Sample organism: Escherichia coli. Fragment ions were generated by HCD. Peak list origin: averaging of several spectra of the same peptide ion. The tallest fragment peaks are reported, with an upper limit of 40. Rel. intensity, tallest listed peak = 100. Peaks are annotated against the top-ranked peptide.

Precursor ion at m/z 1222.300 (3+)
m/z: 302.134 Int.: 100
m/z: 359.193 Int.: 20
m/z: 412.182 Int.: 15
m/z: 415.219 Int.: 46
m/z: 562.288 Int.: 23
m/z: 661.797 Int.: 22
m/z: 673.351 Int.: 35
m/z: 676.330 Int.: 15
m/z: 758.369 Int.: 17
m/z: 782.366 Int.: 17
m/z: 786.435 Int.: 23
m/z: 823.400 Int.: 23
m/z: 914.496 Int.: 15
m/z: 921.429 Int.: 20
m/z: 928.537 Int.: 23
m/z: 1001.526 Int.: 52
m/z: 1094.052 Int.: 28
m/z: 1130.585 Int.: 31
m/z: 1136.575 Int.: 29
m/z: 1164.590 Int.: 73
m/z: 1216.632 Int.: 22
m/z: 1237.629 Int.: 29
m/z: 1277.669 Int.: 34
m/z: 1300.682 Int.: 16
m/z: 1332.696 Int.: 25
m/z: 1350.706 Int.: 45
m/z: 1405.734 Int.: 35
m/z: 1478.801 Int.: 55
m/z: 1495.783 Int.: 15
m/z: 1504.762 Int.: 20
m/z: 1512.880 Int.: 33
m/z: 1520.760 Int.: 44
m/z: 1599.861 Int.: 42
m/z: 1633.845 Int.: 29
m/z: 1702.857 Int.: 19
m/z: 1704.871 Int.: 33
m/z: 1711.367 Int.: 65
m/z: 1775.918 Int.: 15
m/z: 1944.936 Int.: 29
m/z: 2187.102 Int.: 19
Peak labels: 359.193: y3 +DPK | 673.351: y6 +SNL | 786.435: y7 +L | 914.496: y8 +Q | 1001.526: y9 +S | 1164.590: y10 +Y | 1277.669: y11 +L | 1405.734: y12 +Q | 1520.760: y13 +D | 1633.845: y14 +L | 1775.918: y16 +AA | 2187.102: y20 | 1094.052: y20^2+ | 1300.682: y24^2+ | 302.134: b3 +SDV | 415.219: b4 +L | 562.288: b5 +F | 676.330: b6 +N | 823.400: b7 +F | 1136.575: b10 +NKA | 1237.629: b11 +T | 1350.706: b12 +L | 1478.801: b13 +K | 1130.585: b21^2+ | 1332.696: b24^2+ +QLY | 1711.367: b31^2+ | 1702.857: b31-NH3^2+ | 1216.632: precursor-NH3^3+ | 412.182: internal PEGQ
Sequence: SDVLFNFNKATLKPEGQAALDQLYSQLSNLDPK (0.99)
Cleavages seen: 22 of 32
From protein: Outer membrane protein A (ompA, P0A910)
Order taken from the database: S1-V3, N8-K9, P14-Q17, S28-L30, P32-K33